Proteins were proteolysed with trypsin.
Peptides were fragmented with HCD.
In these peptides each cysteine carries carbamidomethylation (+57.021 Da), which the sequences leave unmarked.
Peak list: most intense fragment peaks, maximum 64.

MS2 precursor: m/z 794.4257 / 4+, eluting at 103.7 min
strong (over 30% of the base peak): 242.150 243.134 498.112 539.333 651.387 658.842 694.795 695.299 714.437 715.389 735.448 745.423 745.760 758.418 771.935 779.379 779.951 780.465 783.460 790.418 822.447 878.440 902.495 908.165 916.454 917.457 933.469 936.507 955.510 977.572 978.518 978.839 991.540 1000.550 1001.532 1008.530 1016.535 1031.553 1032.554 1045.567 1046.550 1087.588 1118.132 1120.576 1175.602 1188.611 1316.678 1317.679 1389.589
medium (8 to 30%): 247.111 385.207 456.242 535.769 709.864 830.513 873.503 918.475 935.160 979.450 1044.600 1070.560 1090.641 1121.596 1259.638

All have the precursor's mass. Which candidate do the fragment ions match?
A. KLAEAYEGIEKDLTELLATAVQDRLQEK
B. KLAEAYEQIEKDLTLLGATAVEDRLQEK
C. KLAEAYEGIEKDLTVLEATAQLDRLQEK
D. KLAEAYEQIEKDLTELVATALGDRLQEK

Option B: KLAEAYEQIEKDLTLLGATAVEDRLQEK. b and y ions matched in the spectrum: 1 for A, 18 for B, 1 for C and 10 for D.

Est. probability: 99%
Assigned peaks:
* 242.150 = int. LGA
* 385.207 = int. LAEA
* 535.769 = y9-NH3^2+
* 658.842 = y12^2+
* 709.864 = b12^2+
* 715.389 = y13^2+
* 771.935 = y14^2+
* 822.447 = y15^2+
* 916.454 = b8-NH3
* 917.457 = y7
* 933.469 = b8
* 936.507 = y17^2+
* 978.518 = y26^3+
* 991.540 = y18-H2O^2+
* 1000.550 = y18^2+
* 1016.535 = y8
* 1046.550 = b9
* 1070.560 = y9-NH3
* 1087.588 = y9
* 1121.596 = y20^2+
* 1175.602 = b10
* 1188.611 = y10
* 1259.638 = y11
* 1316.678 = y12
* 1317.679 = y12 13C